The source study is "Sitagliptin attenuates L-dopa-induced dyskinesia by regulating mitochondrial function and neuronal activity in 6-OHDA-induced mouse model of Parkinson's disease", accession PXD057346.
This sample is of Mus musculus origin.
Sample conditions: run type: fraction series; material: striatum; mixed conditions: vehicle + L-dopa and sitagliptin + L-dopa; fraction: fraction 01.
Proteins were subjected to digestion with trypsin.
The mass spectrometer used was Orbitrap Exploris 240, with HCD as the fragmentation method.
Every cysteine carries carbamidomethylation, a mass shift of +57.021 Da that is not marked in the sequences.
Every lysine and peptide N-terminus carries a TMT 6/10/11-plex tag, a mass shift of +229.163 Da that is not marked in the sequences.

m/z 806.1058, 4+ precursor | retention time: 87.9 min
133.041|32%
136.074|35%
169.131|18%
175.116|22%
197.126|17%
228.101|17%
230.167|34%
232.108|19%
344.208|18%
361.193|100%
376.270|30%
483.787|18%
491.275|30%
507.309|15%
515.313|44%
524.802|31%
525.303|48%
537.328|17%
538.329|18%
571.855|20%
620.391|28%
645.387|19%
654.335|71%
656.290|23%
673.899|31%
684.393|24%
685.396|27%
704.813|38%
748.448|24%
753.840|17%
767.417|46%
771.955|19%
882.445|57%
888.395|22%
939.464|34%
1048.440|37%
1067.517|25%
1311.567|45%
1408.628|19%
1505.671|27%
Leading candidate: NFYLDGQCVETCPPPYYHFQDWR, high, 99%
Mods: only the fixed ones | Formula: C145[13C]4H202N35[15N]O41S2 | Calculated mass: 3220.4374 Da | Share of listed intensity explained: 56% | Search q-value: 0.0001 | Source protein: Insulin receptor (Insr, P15208) | Location: 257-279 | Species: Mus musculus | Measured neutral mass: 3220.394 Da | Residues whose order the peaks leave open: C8-C12, P15-Y17, H18-D21
Assignments:
361.193 y2
654.335 b3
882.445 b5
767.417 b4
1311.567 y9
704.813 y10++
136.074 imm(Y)
939.464 b6
230.167 whole tag
133.041 imm(C(cam))
491.275 b2
1505.671 y11
1067.517 b7
656.290 y9++
888.395 y6
175.116 y1
1408.628 y10
344.208 b1